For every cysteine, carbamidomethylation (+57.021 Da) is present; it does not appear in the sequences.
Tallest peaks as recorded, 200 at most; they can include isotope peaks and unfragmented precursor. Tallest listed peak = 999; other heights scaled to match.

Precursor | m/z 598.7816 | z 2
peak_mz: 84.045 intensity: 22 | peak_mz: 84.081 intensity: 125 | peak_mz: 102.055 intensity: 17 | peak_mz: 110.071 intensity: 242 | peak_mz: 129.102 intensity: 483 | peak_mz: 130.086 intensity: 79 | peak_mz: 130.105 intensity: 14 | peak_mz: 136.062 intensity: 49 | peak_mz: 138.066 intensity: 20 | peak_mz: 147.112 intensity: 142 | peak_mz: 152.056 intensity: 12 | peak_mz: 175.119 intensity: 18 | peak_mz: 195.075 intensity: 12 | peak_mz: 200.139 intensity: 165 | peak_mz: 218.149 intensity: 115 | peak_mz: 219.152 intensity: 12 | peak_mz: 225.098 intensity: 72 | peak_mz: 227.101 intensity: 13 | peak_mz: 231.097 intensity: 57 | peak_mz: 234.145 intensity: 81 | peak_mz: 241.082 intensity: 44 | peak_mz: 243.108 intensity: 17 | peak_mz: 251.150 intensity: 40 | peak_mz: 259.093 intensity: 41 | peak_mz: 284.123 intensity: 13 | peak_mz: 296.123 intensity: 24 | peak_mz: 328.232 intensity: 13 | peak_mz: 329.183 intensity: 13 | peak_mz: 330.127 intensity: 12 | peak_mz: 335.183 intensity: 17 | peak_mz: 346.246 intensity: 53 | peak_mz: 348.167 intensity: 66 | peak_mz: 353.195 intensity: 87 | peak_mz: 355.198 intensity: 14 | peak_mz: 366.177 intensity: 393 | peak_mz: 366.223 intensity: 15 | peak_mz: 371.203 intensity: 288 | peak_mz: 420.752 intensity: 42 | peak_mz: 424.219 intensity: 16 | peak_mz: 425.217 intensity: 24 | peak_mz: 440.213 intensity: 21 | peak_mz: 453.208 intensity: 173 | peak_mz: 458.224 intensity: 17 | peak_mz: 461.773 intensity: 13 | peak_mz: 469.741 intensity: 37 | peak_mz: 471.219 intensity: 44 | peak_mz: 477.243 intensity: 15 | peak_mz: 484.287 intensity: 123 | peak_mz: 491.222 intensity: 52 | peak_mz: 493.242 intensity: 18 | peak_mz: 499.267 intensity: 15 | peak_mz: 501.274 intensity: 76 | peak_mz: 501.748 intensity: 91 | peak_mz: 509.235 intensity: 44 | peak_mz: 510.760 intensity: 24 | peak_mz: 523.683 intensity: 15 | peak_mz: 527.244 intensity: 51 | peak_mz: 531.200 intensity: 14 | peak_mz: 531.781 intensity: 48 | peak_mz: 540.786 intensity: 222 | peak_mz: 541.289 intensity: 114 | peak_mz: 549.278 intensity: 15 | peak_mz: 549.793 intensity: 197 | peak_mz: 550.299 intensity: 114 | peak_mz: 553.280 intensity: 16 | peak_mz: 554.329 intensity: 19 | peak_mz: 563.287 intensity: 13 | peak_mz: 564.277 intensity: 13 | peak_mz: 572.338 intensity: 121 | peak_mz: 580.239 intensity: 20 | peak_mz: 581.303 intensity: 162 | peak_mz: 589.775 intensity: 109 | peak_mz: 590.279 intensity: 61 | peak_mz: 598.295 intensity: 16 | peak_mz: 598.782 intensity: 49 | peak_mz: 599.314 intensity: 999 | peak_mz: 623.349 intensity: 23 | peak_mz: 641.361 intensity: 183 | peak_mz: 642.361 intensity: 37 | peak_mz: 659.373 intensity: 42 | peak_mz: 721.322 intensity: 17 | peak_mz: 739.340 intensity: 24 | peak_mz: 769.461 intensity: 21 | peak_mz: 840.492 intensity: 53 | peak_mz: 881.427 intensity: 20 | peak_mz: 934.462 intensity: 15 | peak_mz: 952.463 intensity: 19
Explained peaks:
129.10,y1-H2O
549.79,parent-H3PO4^2
641.36,y6-H3PO4
200.14,y2-H2O
147.11,y1
84.08,Imm-K-NH3
572.34,y5
218.15,y2
550.30,parent-H3PO4^2 13C
589.78,parent-H2O^2
130.09,y1-NH3
590.28,parent-H2O^2 13C
231.10,a2
346.25,y3
840.49,y8-H3PO4
527.24,b5-H3PO4
598.78,parent^2
241.08,b2-H2O
420.75,y8-H3PO4^2
259.09,b2
642.36,y6-H3PO4 13C
469.74,y8^2
739.34,y6
425.22,y7-H2O^2
84.05,Imm-E-H2O
440.21,b4-H2O
769.46,y7-H3PO4
881.43,b8-H3PO4
554.33,y5-H2O
952.46,b9-H3PO4
102.06,a1
458.22,b4
721.32,y6-H2O
355.20,internal PEK
130.11,y1-H2O 13C
328.23,y3-H2O
329.18,internal EAK
219.15,y2 13C
330.13,b3
Hits:
1) EEAKS(ph)PEKAK: 99%
Error: +0.1 ppm; Intensity explained: 40%

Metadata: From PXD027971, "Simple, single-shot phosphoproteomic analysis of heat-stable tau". The study covers Macaca mulatta and Rattus norvegicus. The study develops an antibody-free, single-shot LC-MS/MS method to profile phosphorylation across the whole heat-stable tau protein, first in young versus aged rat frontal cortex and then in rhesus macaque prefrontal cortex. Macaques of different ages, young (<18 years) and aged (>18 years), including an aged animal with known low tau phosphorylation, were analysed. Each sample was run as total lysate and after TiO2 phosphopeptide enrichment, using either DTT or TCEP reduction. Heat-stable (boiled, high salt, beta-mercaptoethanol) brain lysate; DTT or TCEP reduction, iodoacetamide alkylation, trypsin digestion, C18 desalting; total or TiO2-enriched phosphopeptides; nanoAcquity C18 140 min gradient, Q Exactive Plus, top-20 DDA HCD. Proteolysis was carried out with trypsin.